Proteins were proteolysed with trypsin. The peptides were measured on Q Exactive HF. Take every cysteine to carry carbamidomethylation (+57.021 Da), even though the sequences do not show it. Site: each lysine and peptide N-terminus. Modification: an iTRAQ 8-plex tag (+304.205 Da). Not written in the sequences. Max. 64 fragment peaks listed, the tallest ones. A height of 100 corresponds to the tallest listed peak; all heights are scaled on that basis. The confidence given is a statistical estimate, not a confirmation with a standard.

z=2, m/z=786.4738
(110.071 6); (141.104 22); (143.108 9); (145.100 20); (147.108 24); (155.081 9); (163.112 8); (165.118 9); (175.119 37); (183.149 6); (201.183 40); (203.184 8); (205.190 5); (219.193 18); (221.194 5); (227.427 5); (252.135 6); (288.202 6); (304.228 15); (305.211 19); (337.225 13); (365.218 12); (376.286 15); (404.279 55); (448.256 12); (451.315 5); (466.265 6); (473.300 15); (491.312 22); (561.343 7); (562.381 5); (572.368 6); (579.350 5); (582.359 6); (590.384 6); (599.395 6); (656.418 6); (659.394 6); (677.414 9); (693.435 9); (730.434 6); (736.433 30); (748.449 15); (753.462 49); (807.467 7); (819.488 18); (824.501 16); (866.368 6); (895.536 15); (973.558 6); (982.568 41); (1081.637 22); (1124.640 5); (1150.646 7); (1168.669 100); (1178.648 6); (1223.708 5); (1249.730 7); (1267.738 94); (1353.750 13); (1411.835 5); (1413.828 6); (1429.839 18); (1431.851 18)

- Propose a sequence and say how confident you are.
  VSVSAAPGPLTLR (prob. 99%)

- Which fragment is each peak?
  y(1) (175.119), y(2) (288.202), y(5) (599.395), y(6) (656.418), y(7) (753.462), y(8) (824.501), y(9) (895.536), y(10) (982.568), y(11) (1081.637), y(12) (1168.669), b(1) (404.279), b(2) (491.312), b(3) (590.384), b(4) (677.414), b(5) (748.449), b(6) (819.488), b(8) (973.558), y(5)-17 (582.359), y(7)-17 (736.433), y(8)-17 (807.467), y(12)-18 (1150.646), b(2)-18 (473.300), b(3)-18 (572.368), b(4)-18 (659.394), b(5)-18 (730.434), a(1) (376.286), a(3) (562.381), internal PG (155.081), internal PGP (252.135), internal PGPL (365.218), internal PGPLT (466.265), internal PGPLTL (579.350), intact tag (305.211)

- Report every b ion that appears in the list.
  b1, b2, b3, b4, b5, b6 and b8.

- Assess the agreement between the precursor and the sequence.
  With a calculated m/z of 786.4747, the error comes to -1.2 ppm.

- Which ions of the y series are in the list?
  y1, y2, y5, y6, y7, y8, y9, y10, y11 and y12.